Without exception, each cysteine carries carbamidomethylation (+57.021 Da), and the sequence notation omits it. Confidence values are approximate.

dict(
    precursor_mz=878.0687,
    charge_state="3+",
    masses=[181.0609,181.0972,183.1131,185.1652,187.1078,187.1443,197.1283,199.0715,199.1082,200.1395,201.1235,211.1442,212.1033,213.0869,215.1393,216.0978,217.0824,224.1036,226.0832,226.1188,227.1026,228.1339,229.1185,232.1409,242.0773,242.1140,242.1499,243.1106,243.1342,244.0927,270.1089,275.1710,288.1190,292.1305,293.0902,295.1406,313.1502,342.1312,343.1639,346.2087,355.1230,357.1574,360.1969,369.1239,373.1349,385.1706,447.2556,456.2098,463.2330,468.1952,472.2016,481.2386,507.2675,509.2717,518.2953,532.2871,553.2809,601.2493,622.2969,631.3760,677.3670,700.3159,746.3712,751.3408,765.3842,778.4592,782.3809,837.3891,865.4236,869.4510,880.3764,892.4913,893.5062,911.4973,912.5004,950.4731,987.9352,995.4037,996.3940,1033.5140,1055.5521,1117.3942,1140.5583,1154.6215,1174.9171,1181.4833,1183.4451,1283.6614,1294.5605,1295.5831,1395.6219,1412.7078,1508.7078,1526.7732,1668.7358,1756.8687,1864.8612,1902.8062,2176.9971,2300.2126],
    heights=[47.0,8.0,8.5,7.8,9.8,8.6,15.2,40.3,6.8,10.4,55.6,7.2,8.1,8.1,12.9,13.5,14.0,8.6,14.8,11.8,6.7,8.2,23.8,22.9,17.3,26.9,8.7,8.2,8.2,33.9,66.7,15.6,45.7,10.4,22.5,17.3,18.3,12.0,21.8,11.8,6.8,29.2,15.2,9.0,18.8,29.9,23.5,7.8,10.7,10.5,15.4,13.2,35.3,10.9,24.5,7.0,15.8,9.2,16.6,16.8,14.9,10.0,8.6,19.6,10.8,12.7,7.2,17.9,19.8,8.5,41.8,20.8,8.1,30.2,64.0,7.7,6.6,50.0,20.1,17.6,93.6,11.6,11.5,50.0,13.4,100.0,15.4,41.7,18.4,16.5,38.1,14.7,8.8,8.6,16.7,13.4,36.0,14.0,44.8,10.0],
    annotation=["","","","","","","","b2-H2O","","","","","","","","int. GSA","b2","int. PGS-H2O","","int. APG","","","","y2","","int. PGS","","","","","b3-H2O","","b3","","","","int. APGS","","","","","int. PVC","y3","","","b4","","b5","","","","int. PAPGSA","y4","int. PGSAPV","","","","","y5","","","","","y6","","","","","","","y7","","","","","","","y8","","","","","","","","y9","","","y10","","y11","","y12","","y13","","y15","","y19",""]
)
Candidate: (+42.01)-SSAPAPGSAPVCLTLWDEEDFQGR (confidence 99%)
Modifications: acetylation on the N-terminus
Formula: C114H170N30O40S
Precursor error: -2.6 ppm
Intensity explained: 40%
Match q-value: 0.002
From protein: Beta-crystallin A2 (Cryba2, Q9JJV1)
Location: 2-25
Organism: Mus musculus
Order taken from the database: S1-S2, P6-A9, P10-V11, G23-R24

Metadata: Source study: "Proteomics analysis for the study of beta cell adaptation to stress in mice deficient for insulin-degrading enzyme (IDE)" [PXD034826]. The sample was prepared from Mus musculus. Digestion: trypsin. Spectrometer: timsTOF. Multiply charged fragments may be listed at their singly charged m/z, since the data were charge-deconvoluted.